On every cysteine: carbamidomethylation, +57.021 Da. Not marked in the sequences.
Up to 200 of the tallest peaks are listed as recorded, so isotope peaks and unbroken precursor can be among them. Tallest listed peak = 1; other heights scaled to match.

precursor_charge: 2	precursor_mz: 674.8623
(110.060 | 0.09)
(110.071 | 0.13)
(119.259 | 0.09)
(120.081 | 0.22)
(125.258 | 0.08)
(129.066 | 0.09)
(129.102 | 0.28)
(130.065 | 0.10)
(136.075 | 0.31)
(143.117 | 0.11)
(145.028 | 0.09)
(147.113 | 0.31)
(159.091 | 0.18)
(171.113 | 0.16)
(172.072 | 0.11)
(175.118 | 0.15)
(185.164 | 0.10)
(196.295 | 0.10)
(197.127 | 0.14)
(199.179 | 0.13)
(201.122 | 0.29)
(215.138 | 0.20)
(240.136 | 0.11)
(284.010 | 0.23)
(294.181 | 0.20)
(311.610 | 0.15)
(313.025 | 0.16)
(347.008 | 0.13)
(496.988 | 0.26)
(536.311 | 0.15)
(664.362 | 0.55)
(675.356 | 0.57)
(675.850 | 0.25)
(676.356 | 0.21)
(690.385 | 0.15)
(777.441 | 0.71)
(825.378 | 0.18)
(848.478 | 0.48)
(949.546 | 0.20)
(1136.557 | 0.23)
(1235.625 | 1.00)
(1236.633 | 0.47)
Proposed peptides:
* IGN[Deamidated]NTAIQELFK (confidence 75%)
* IGNN[Deamidated]TAIQELFK (confidence 25%)
From protein: Tubulin beta-8 chain (TUBB8, Q3ZCM7) | Taxon: Homo sapiens
Fragment assignments (best match): 147.113 is y1; 294.181 is y2; 536.311 is y4; 664.362 is y5; 777.441 is y6; 848.478 is y7; 949.546 is y8; 1235.625 is y11; 171.113 is b2; 129.102 is y1-H2O; 143.117 is a2; 120.081 is imm(F); 1236.633 is y11 isotope

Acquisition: Taxonomy: Homo sapiens. Frag. method: HCD.